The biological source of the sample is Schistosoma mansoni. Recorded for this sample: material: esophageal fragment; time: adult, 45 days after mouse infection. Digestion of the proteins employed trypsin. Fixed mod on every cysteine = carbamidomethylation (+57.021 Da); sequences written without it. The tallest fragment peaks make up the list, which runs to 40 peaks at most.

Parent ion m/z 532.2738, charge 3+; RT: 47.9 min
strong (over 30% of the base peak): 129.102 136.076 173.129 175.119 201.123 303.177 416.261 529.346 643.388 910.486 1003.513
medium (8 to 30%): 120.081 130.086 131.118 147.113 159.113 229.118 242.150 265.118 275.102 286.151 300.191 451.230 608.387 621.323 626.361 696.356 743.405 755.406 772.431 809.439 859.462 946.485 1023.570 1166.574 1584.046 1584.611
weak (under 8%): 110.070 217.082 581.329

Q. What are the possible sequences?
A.
1) SLVEYGSSENLIQR	99%

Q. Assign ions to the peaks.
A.
175.119	y1
303.177	y2
416.261	y3
529.346	y4
643.388	y5
772.431	y6
859.462	y7
1003.513	y9
1166.574	y10
201.123	b2
300.191	b3
286.151	y2-NH3
626.361	y5-NH3
755.406	y6-NH3
173.129	a2
217.082	int. SE
229.118	int. VE
136.076	Imm-Y
Likely co-fragmented peptide: IQSDKLTLDSSFIK, 3+, precursor 532.29. Ions: y1 147.113, b2 242.150, y5 581.329, y6 696.356, y7 809.439, y8 910.486, y9 1023.570